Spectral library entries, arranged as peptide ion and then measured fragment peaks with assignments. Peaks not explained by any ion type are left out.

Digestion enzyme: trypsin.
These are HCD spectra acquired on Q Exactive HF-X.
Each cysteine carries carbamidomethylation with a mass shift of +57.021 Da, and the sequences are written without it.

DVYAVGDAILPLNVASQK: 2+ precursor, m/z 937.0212
136.078  26 Y immonium
147.115  7 y1+
185.131  6 int(AI)
187.110  6 a2+
207.115  4 int(YA-CO)
215.105  15 b2+
228.138  5 int(LN)
235.111  15 int(YA)
334.181  7 int(VYA)
343.166  6 int(AVGD)
362.208  7 y3+
378.171  61 b3+
433.247  16 y4+
449.209  85 b4+
495.299  6 int(PLNVA)
520.287  7 a5+
532.319  6 y5+
548.281  20 b5+
646.363  9 y6+
720.329  6 b7+
791.368  27 b8+
839.470  6 y8-NH3+
856.499  100 y8+
904.452  11 b9+
969.585  68 y9+
1082.670  27 y10+
1153.709  15 y11+
1268.738  11 y12+
1325.759  58 y13+
1424.825  13 y14+
Confidence: 0.99